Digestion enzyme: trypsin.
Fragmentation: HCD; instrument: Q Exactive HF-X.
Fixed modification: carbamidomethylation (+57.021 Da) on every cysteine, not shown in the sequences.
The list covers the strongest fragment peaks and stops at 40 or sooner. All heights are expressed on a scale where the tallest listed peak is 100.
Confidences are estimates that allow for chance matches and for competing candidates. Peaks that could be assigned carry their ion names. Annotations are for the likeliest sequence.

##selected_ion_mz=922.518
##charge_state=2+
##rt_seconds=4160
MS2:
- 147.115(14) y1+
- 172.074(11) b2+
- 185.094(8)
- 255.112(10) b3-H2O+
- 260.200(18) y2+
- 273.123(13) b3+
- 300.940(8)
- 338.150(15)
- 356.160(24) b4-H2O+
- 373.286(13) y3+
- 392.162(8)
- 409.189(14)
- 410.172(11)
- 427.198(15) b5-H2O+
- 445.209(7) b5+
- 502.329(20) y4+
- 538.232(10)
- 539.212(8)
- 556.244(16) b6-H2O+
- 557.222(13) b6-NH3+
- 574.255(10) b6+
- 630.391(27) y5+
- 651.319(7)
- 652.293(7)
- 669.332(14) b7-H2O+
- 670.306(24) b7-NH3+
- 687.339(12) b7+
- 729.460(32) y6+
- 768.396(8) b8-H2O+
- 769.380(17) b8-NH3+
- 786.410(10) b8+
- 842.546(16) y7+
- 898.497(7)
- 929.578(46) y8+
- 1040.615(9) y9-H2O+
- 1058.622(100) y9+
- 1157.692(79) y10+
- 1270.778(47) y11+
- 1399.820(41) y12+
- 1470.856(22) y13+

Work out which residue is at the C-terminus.
The residue is lysine (K).

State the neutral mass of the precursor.
1843.021 Da, the result of (m/z minus 1.00728) times 2.

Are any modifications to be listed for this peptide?
No modifications to list.

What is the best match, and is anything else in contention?
GNTTAELVESLVQEIIK (prob. 0.99)

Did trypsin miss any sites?
There are none.